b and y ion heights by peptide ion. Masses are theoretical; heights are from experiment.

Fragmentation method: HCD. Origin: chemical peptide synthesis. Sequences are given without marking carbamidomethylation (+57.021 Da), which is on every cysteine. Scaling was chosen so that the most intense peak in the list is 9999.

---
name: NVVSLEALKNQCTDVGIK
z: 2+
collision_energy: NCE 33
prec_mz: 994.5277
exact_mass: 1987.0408
ms2:
  147.113: 4599  # y1
  214.119: 9999  # b2
  260.197: 1000  # y2
  313.187: 4299  # b3
  317.218: 3798  # y3
  400.219: 1999  # b4
  416.287: 3999  # y4
  531.314: 1000  # y5
  632.361: 900  # y6
  638.340: 800  # y11^2+
  642.346: 1300  # b6
  713.383: 1899  # b7
  792.392: 1700  # y7
  794.922: 700  # y14^2+
  826.467: 1200  # b8
  838.438: 800  # y15^2+
  887.972: 1899  # y16^2+
  920.451: 1899  # y8
  1034.494: 5400  # y9
  1162.589: 4699  # y10
  1275.673: 2600  # y11
  1346.710: 3300  # y12
  1457.742: 800  # b13
  1475.752: 2800  # y13
  1572.769: 800  # b14
  1588.836: 700  # y14
  1675.868: 2500  # y15
  1774.937: 700  # y16

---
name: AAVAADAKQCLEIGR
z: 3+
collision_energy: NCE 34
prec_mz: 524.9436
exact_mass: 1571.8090
ms2:
  143.081: 4599  # b2
  175.119: 1600  # y1
  232.140: 2500  # y2
  242.150: 4599  # b3
  313.187: 900  # b4
  345.224: 3200  # y3
  438.224: 200  # y7^2+
  474.267: 3000  # y4
  499.251: 400  # b6
  502.271: 2900  # y8^2+
  537.790: 5698  # y9^2+
  587.351: 2099  # y5
  595.303: 3701  # y10^2+
  630.822: 5800  # y11^2+
  666.340: 9999  # y12^2+
  671.345: 200  # b13^2+
  715.875: 2700  # y13^2+
  747.382: 6498  # y6
  751.393: 400  # y14^2+
  826.442: 100  # b9
  875.440: 9701  # y7
  1003.535: 2099  # y8
  1074.572: 800  # y9
  1189.599: 800  # y10
  1260.636: 300  # y11

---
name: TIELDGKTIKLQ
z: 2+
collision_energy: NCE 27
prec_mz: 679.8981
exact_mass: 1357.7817
ms2:
  147.076: 3701  # y1
  215.139: 6801  # b2
  260.160: 4599  # y2
  344.182: 6098  # b3
  388.255: 2800  # y3
  394.255: 300  # y7^2+
  451.769: 400  # y8^2+
  457.266: 1100  # b4
  501.340: 900  # y4
  508.311: 2300  # y9^2+
  550.322: 500  # b10^2+
  572.293: 1400  # b5
  572.832: 9999  # y10^2+
  602.387: 2199  # y5
  606.864: 4699  # b11^2+
  629.374: 1600  # y11^2+
  730.482: 600  # y6
  757.409: 1200  # b7
  787.504: 4099  # y7
  858.457: 1000  # b8
  902.531: 5000  # y8
  971.541: 1800  # b9
  1015.615: 3601  # y9
  1099.636: 1899  # b10
  1144.657: 6201  # y10
  1212.720: 1999  # b11

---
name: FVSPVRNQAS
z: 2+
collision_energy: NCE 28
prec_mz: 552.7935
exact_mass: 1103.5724
ms2:
  106.050: 300  # y1
  177.087: 500  # y2
  247.144: 6601  # b2
  334.176: 2400  # b3
  386.209: 2400  # y7^2+
  429.725: 3000  # y8^2+
  464.754: 600  # b8^2+
  500.272: 600  # b9^2+
  575.290: 500  # y5
  674.358: 300  # y6
  686.398: 100  # b6
  771.411: 4399  # y7
  858.443: 9999  # y8
  928.500: 300  # b8
  957.511: 300  # y9

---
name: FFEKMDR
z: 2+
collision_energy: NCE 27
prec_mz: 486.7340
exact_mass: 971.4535
ms2:
  175.119: 1600  # y1
  275.144: 200  # y4^2+
  290.146: 400  # y2
  295.144: 2800  # b2
  339.666: 1000  # y5^2+
  413.200: 6498  # y6^2+
  421.186: 2199  # y3
  424.187: 700  # b3
  549.281: 4099  # y4
  678.324: 9999  # y5
  683.322: 100  # b5
  798.349: 600  # b6
  825.392: 1999  # y6

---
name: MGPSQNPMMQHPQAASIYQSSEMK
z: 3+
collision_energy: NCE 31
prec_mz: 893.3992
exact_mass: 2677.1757
ms2:
  147.113: 2500  # y1
  189.069: 312  # b2
  278.153: 2500  # y2
  286.122: 1250  # b3
  407.196: 937  # y3
  494.228: 1250  # y4
  501.213: 937  # b5
  581.260: 1875  # y5
  615.255: 625  # b6
  709.319: 1562  # y6
  712.308: 937  # b7
  720.345: 2187  # y13^2+
  788.875: 625  # y14^2+
  872.382: 2812  # y7
  918.424: 937  # y16^2+
  983.945: 937  # y17^2+
  985.466: 1250  # y8
  1032.471: 9999  # y18^2+
  1072.498: 2187  # y9
  1089.492: 2812  # y19^2+
  1143.535: 1250  # y10
  1153.522: 625  # y20^2+
  1197.038: 1250  # y21^2+
  1214.572: 2187  # y11
  1245.564: 625  # y22^2+
  1342.631: 625  # y12
  1439.683: 6874  # y13
  1576.742: 1562  # y14

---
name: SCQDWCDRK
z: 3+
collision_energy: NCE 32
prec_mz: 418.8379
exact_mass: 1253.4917
ms2:
  147.113: 2046  # y1
  152.111: 2159  # y2^2+
  209.624: 227  # y3^2+
  248.070: 3296  # b2
  289.639: 1136  # y4^2+
  303.214: 6703  # y2
  376.129: 341  # b3
  382.679: 4091  # y5^2+
  418.241: 5112  # y3
  440.193: 2273  # y6^2+
  491.155: 454  # b4
  504.222: 909  # y7^2+
  578.271: 9999  # y4
  584.237: 1136  # y8^2+
  764.351: 4545  # y5
  879.378: 3408  # y6
  1007.436: 341  # y7

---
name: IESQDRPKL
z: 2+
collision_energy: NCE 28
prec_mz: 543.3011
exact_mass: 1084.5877
ms2:
  132.102: 100  # y1
  243.134: 4499  # b2
  260.197: 100  # y2
  330.166: 500  # b3
  357.250: 400  # y3
  378.722: 100  # y6^2+
  422.238: 3200  # y7^2+
  477.754: 1899  # b8^2+
  486.759: 3899  # y8^2+
  513.351: 1200  # y4
  573.251: 500  # b5
  628.378: 1200  # y5
  729.353: 700  # b6
  756.436: 1200  # y6
  843.468: 9999  # y7
  954.500: 500  # b8
  972.511: 3100  # y8

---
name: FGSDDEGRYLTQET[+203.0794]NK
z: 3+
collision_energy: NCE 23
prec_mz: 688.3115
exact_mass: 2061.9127
ms2:
  205.097: 5698  # b2
  261.156: 400  # y2
  292.129: 1300  # b3
  407.156: 1100  # b4
  514.209: 300  # b9^2+
  522.183: 1500  # b5
  565.283: 300  # y3
  570.751: 1100  # b10^2+
  621.275: 3701  # b11^2+
  685.305: 400  # b12^2+
  706.854: 1700  # y10^2+
  771.376: 1800  # y11^2+
  822.384: 1000  # y5
  828.889: 7797  # y12^2+
  886.403: 2800  # y13^2+
  923.432: 1600  # y6
  929.919: 9999  # y14^2+
  958.429: 7299  # y15^2+
  1140.496: 1000  # b10